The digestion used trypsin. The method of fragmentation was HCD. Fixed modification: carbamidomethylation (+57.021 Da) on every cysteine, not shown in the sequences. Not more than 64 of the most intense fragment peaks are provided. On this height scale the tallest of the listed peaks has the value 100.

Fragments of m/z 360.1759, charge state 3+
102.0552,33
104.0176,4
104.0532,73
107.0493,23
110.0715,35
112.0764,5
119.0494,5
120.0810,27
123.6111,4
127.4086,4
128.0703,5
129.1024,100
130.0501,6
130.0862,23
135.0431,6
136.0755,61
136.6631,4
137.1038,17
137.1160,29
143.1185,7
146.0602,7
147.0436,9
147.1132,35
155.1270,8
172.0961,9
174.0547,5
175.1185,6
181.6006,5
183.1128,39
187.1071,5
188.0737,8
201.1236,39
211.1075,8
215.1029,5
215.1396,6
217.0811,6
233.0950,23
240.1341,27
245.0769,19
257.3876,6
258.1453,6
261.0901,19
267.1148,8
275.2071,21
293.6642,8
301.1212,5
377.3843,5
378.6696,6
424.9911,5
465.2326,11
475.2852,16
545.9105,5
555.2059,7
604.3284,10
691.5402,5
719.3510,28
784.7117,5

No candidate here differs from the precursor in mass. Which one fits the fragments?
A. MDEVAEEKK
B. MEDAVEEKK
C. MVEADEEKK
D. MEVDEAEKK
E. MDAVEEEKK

D = MEVDEAEKK. Looking at matched b and y ions, we get 3 for A, 3 for B, 3 for C, 6 for D and 2 for E.

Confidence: almost certain, 99%
Fragment matches: 102.0552 is immonium E; 104.0532 is immonium M; 129.1024 is y1-H2O; 130.0862 is y1-NH3; 147.1132 is y1; 233.0950 is a2; 261.0901 is b2; 275.2071 is y2; 293.6642 is y5-H2O++; 465.2326 is y8-H2O++; 475.2852 is y4; 604.3284 is y5; 719.3510 is y6